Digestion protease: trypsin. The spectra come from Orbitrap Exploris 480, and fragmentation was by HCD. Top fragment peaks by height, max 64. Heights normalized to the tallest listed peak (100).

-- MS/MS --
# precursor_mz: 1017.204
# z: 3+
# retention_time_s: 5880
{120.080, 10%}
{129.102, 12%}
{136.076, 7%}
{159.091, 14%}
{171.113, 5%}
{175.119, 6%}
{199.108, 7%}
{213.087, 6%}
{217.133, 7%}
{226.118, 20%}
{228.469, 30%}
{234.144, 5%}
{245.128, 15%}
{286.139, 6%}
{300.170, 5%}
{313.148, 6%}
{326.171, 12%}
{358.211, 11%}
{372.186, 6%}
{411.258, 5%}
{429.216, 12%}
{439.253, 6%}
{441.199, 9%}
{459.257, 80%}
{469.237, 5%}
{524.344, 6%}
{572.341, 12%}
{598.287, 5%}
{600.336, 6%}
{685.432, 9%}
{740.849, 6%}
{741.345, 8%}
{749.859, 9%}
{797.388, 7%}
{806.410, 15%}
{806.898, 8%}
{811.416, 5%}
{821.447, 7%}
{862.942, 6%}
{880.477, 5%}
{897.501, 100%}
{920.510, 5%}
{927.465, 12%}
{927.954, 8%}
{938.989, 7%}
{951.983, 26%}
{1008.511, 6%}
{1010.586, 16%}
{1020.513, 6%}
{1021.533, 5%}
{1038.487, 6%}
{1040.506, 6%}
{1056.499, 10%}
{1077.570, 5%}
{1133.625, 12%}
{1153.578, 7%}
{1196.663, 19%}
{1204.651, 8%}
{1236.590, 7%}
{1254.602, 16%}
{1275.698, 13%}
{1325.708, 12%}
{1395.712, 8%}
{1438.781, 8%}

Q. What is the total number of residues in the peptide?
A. The peptide has 27 residues.

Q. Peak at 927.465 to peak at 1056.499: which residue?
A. Spacing 129.034 -> glutamate (E), residue mass 129.043.

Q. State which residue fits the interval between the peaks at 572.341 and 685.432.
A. The spacing of 113.091 matches leucine or isoleucine (L/I), whose residue mass is 113.084.

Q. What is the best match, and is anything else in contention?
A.
- VGNTSPDQKEPTPFIIEWIPDILPQSK	99%

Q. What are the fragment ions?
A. 234.144 y2; 459.257 y4; 572.341 y5; 685.432 y6; 897.501 y8; 1010.586 y9; 1196.663 y10; 1325.708 y11; 1438.781 y12; 372.186 b4; 927.465 b9; 1056.499 b10; 1254.602 b12; 749.859 b14^2+; 806.410 b15^2+; 862.942 b16^2+; 1020.513 b18^2+; 880.477 y8-NH3; 1038.487 b10-H2O; 1236.590 b12-H2O; 740.849 b14-H2O^2+; 741.345 b14-NH3^2+; 797.388 b15-H2O^2+; 129.102 a2; 171.113 PT-CO internal; 199.108 PT internal; 213.087 PD internal; 217.133 PF-CO internal; 226.118 PQ internal; 245.128 PF internal; 286.139 TSP internal; 300.170 WI internal; 313.148 PQS internal; 326.171 IPD internal; 358.211 PFI internal; 429.216 IEW internal; 439.253 IPDI internal; 469.237 PDQK internal; 598.287 PDQKE internal; 600.336 PFIIE internal; 120.080 imm. F; 159.091 imm. W

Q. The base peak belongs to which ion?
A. It is y8 at m/z 897.501: the last 8 residues (PDILPQSK), charge 1+.

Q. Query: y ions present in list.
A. y2, y4, y5, y6, y8, y9, y10, y11 and y12.

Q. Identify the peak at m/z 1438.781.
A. Peak at m/z 1438.781, assigned y12: the last 12 residues (IEWIPDILPQSK), charge 1+.

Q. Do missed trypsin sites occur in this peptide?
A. 1, on the C-terminal side of K9.